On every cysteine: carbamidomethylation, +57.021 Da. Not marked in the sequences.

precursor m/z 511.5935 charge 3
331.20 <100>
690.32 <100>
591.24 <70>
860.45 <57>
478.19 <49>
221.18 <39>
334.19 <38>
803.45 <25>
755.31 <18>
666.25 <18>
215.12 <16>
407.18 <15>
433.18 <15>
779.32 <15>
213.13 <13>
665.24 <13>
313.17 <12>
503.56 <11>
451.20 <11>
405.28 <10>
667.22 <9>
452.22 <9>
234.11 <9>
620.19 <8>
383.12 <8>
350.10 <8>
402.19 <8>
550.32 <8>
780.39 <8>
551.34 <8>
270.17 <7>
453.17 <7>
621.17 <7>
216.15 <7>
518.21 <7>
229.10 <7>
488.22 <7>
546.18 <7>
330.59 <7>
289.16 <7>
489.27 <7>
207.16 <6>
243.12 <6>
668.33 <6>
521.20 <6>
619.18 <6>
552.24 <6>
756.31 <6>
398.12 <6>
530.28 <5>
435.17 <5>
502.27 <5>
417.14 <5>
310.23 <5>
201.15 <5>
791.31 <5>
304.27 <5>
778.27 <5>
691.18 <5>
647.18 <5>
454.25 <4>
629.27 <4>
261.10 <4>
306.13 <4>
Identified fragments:
y6 755.31
y3 407.18
b8(2+) 433.18
b6 665.24
b3 350.10
b5-18 546.18
a2 207.16
y4 521.20
y6 iso1 756.31
y2 310.23
b7 778.27
Putative peptide: YADITTLSFNPYK
Probability: 90%
Precursor error: +1.8 ppm
Bonds covered: 7 of 12
Species: Bacillus subtilis
Stretches of unproven order: Y1-D3, I4-T6, Y12-K13

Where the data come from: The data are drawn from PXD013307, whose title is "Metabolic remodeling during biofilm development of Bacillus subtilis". The sample was taken from Bacillus subtilis subsp. subtilis NCIB 3610 = ATCC 6051 = DSM 10. The sample: strain: NCIB 3610; material: pellicle biofilm cells; time: 32 h. Digested with trypsin. The data were collected using HCD fragmentation. Low-resolution MS/MS; allow 0.5 m/z on fragment masses.